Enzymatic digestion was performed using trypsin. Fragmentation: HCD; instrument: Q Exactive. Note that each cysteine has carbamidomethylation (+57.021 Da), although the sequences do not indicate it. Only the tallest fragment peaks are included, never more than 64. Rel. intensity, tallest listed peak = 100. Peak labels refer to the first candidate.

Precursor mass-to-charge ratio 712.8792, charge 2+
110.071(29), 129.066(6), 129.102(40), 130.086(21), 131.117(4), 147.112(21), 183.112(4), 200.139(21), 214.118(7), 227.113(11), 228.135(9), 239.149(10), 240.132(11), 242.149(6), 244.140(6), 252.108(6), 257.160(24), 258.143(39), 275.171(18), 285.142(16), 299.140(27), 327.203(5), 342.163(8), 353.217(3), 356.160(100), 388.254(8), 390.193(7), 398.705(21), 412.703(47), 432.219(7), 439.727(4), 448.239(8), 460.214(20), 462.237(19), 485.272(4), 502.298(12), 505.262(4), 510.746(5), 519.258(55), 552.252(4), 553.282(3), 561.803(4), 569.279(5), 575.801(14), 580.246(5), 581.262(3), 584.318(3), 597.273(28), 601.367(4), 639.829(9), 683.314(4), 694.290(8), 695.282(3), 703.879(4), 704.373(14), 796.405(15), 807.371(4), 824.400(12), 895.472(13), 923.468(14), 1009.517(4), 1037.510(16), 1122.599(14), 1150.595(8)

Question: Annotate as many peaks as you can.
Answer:
| m/z | ion |
|---|---|
| 147.112 | y1 +K |
| 275.171 | y2 +Q |
| 388.254 | y3 +I |
| 502.298 | y4 +N |
| 601.367 | y5 +V |
| 244.140 | b2 +SR |
| 460.214 | b4 +SE |
| 597.273 | b5 +H |
| 356.160 | b6²⁺ +N |
| 824.400 | b7 +L |
| 412.703 | b7²⁺ |
| 923.468 | b8 +V |
| 462.237 | b8²⁺ |
| 1037.510 | b9 +N |
| 519.258 | b9²⁺ |
| 1150.595 | b10 +I |
| 575.801 | b10²⁺ |
| 639.829 | b11²⁺ +Q |
| 129.102 | y1-H2O |
| 130.086 | y1-NH3 |
| 257.160 | y2-H2O |
| 258.143 | y2-NH3 |
| 485.272 | y4-NH3 |
| 227.113 | b2-NH3 |
| 580.246 | b5-NH3 |
| 694.290 | b6-NH3 |
| 807.371 | b7-NH3 |
| 510.746 | b9-NH3²⁺ |
| 432.219 | a4 |
| 569.279 | a5 |
| 796.405 | a7 |
| 895.472 | a8 |
| 1009.517 | a9 |
| 1122.599 | a10 |
| 703.879 | p-H2O²⁺ |
| 704.373 | p-NH3²⁺ |
| 200.139 | internal NL-CO |
| 214.118 | internal VN |
| 228.135 | internal NL |
| 242.149 | internal IQ |
| 252.108 | internal HN |
| 327.203 | internal NLV |
| 110.071 | imm H |

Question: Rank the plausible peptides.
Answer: SRSEHNLVNIQK
Confidence: 0.99

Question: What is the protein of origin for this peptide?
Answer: SAGA-associated factor 29 (SGF29, Q96ES7), residues 29 to 40.